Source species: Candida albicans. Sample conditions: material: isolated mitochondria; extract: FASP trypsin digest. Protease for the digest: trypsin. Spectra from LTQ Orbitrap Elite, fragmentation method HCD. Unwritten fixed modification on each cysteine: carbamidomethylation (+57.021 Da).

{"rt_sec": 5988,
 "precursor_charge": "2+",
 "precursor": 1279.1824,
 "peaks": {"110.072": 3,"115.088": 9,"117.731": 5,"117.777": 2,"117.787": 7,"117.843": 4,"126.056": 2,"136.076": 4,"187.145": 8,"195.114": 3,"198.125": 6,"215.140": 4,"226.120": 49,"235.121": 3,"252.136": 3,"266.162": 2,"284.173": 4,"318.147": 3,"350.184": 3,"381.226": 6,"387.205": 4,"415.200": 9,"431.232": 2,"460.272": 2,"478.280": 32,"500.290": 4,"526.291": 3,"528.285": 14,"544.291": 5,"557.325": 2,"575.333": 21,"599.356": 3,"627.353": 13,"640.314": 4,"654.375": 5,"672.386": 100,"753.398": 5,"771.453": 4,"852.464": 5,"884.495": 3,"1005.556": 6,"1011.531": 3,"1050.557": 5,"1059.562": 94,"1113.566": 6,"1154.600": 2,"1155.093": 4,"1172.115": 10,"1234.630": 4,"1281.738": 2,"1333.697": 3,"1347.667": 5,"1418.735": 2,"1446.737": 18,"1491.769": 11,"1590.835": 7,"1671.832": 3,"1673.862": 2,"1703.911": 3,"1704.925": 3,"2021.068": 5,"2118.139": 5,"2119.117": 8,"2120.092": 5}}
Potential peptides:
* TIPQPPGYIVGTVNDAYVPPPPHK | 0.99
Modifications: none; Chemical formula: C120H181N29O33; Error: +4.9 ppm; Bonds covered: 15 of 23; Source protein: Succinate dehydrogenase [ubiquinone] cytochrome b small subunit (CAALFM_C103940WA, A0A1D8PD61); Neutral mass: 2556.350 Da
Marked peaks: 672.39 y6, 1059.56 y20++, 226.12 int PQ, 478.28 y4, 575.33 y5, 528.29 int PPGYI, 627.35 int PPGYIV, 1491.77 y14, 1172.12 y22++, 415.20 int PPGY, 187.15 a2, 1590.84 y15, 198.13 int PQ-CO, 1005.56 y9, 381.23 y3, 852.46 y16++, 2021.07 y19, 1050.56 y20-H2O++, 284.17 y2, 136.08 immonium Y, 1234.63 y11, 215.14 b2, 771.45 y7, 640.31 int PQPPGY, 1704.93 y16 M+1, 110.07 immonium H, 252.14 int PPG, 1703.91 y16, 318.15 int PGY, 1333.70 y12, 235.12 int PH, 195.11 int PP, 460.27 y4-H2O, 266.16 y2-H2O, 431.23 int PGYI